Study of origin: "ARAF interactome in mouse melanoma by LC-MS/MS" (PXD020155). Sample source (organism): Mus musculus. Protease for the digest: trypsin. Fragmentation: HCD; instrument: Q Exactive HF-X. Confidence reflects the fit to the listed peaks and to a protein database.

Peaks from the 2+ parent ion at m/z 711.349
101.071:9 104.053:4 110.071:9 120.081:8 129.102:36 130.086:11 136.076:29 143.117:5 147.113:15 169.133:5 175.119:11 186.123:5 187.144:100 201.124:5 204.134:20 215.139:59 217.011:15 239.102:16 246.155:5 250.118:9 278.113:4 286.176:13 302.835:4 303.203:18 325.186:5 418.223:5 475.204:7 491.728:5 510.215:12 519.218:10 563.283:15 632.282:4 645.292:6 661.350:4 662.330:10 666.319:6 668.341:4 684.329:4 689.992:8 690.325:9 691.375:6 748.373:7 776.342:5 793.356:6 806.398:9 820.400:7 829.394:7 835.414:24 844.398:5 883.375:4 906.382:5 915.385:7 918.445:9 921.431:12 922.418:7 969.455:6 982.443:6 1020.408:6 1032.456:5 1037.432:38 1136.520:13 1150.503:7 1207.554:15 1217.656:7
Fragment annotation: 187.144 a2; 215.139 b2; 136.076 Imm-Y; 239.102 y2; 1207.554 y11; 563.283 y5; 286.176 b3; 1136.520 y10; 921.431 y8; 806.398 y7; 101.071 Imm-Q; 691.375 y6; 325.186 internal-PLN; 1032.456 y9-NH3
First choice: TLASQDDKPLNYG
Reliability: confident
Chemical formula: C61H96N16O23
Cleavages seen: 7 of 12
From protein: NF-kappa-B-activating protein (Nkap, Q9D0F4)
Organism: Mus musculus
Observed mass: 1420.683 Da